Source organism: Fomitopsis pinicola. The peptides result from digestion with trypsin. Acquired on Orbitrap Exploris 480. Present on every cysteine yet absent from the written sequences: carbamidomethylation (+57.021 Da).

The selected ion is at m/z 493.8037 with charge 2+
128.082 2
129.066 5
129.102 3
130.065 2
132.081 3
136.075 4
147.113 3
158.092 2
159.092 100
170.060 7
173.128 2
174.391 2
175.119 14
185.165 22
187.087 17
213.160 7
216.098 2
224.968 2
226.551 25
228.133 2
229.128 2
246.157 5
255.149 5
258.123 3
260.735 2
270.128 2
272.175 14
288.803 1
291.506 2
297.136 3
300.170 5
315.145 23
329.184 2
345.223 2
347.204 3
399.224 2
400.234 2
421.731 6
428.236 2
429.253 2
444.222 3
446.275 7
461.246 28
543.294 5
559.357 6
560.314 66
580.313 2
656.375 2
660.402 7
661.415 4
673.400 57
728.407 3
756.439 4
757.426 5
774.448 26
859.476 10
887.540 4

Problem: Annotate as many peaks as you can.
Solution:
y1 +R	175.12
y3 +GI	345.22
y4 +T	446.28
y5 +L	559.36
y6 +T	660.40
y7 +N	774.45
y8 +L	887.54
b2 +VL	213.16
y1-NH3	158.09
y4-NH3	429.25
y7-H2O	756.44
y7-NH3	757.43
a2	185.17

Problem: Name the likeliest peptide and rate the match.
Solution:
#1 VLNTLTGIR | firm, 99%
Further peaks fit a co-eluting peptide: GAWIVNTAR (2+), giving b2 129.07, y2 246.16, b3 315.15, y3 347.20, y4 461.25, y5 560.31, y6 673.40, y7 859.48